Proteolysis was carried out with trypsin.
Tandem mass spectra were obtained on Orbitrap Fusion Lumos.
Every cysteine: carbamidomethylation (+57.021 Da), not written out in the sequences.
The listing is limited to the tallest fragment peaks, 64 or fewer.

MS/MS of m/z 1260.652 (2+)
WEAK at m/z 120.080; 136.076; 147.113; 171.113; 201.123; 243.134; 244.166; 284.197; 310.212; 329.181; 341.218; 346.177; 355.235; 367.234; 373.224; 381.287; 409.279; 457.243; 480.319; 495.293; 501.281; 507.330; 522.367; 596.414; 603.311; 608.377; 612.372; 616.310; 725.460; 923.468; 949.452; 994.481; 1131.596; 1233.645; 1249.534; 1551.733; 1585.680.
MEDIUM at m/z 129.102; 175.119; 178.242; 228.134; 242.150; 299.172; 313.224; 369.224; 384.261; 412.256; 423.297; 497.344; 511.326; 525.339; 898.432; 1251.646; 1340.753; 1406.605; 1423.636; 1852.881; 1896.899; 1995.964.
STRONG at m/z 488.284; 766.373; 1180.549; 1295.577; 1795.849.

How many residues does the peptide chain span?
The peptide is 23 residues long.

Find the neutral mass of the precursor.
It is 2519.289 Da, since (m/z − 1.00728) × 2 gives that value.

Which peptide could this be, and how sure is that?
GLGIALVTPFKQN[Deamidated]GEIDYDALER (99%)

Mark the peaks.
175.119 → y1
488.284 → y4
603.311 → y5
766.373 → y6
994.481 → y8
1180.549 → y10
1295.577 → y11
1423.636 → y12
1551.733 → y13
1795.849 → y15
898.432 → y15++
1896.899 → y16
1995.964 → y17
171.113 → b2
228.134 → b3
341.218 → b4
412.256 → b5
525.339 → b6
725.460 → b8
1340.753 → b13
1406.605 → y12-NH3
507.330 → b6-H2O
313.224 → a4
384.261 → a5
497.344 → a6
1251.646 → parent-H2O++
201.123 → internal-VT
242.150 → internal-GIA
243.134 → internal-EI
284.197 → internal-LGI
346.177 → internal-TPF
355.235 → internal-LGIA
373.224 → internal-PFK
501.281 → internal-PFKQ
616.310 → internal-PFKQN[Deamidated]
120.080 → Imm-F
136.076 → Imm-Y